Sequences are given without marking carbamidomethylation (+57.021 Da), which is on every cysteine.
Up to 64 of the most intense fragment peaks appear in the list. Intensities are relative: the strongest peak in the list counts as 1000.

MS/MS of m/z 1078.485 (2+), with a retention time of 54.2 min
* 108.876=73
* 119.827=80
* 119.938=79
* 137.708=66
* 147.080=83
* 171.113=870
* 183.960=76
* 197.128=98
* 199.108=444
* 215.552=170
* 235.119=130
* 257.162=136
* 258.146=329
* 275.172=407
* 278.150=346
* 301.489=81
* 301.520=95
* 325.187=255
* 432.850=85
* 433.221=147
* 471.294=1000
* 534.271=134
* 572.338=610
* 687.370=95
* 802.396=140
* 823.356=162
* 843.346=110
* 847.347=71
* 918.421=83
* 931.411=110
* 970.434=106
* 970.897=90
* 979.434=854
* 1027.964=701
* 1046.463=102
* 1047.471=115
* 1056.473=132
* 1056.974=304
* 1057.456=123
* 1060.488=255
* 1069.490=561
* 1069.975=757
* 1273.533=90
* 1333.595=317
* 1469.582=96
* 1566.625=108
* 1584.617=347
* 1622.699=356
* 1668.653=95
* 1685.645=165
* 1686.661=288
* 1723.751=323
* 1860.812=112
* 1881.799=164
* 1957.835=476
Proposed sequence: TPPHTSSDSSLEDDDTPVQK
Estimated confidence: firm
Intensity explained: 80% | Bonds covered: 12 of 19 | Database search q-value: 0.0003 | Protein match: RNA-binding motif protein, X-linked 2 (RAB33A, A0A8V0YWW1) | Organism: Gallus gallus | Precursor neutral mass: 2154.955 Da | Stretches of unproven order: S6-D8, S9-L11, E12-D13, P17-V18, Q19-K20
Fragment annotation: 275.172 y2; 471.294 y4; 572.338 y5; 687.370 y6; 802.396 y7; 1046.463 y9; 1333.595 y12; 1622.699 y15; 1723.751 y16; 1860.812 y17; 1957.835 y18; 979.434 y18++; 1027.964 y19++; 199.108 b2; 433.221 b4; 534.271 b5; 823.356 b8; 1469.582 b14; 1584.617 b15; 843.346 b16++; 1881.799 b18; 257.162 y2-H2O; 258.146 y2-NH3; 970.434 y18-H2O++; 278.150 b3-H2O; 1566.625 b15-H2O; 171.113 a2; 1069.490 precursor-H2O++; 1069.975 precursor-NH3++; 197.128 int. PV; 235.119 int. PH; 325.187 int. PVQ; 1047.471 y9 isotope

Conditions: Sample conditions: organism: Gallus gallus; fraction: high-pH fraction 7. Proteins were digested with trypsin. These are HCD spectra acquired on Q Exactive.